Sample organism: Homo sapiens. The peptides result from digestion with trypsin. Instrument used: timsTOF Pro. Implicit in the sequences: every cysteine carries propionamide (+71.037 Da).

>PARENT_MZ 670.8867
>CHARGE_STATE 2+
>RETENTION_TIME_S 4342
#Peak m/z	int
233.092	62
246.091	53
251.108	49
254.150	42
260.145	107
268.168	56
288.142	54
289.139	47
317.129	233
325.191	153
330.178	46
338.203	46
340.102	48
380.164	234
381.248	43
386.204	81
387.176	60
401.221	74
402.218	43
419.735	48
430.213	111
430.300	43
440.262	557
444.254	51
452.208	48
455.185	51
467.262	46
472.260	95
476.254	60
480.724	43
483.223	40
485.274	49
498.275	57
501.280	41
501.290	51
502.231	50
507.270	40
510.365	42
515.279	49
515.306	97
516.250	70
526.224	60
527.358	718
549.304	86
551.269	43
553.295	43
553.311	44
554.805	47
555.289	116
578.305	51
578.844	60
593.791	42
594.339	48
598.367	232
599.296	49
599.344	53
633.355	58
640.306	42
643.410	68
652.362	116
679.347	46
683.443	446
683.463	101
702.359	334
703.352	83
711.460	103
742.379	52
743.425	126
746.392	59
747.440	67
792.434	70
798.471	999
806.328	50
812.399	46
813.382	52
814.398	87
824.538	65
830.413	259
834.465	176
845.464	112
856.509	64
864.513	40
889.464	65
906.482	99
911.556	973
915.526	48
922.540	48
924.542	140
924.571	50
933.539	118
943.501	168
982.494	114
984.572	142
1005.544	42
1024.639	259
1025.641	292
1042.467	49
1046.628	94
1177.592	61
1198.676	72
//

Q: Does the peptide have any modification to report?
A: No, none to report.

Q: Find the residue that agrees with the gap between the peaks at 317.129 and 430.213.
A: Difference 113.084, in line with leucine or isoleucine (L/I) (residue mass 113.084).

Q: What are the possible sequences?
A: AACLLDGVPVALK
Match probability: 99%

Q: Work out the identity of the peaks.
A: 430.300 is y4, 527.358 is y5, 683.443 is y7, 798.471 is y8, 911.556 is y9, 1024.639 is y10, 1198.676 is y11, 317.129 is b3, 430.213 is b4, 814.398 is b8, 640.306 is b6-18, 402.218 is a4, 254.150 is int(GVP), 381.248 is int(PVAL), 401.221 is int(CLL), 472.260 is int(ACLL), 516.250 is int(CLLD), 1025.641 is y10 isotope

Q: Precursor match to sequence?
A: Compared with the calculated m/z (670.8840), the error amounts to +4.1 ppm.

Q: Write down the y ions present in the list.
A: y4, y5, y7, y8, y9, y10 and y11.

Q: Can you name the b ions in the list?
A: b3, b4 and b8.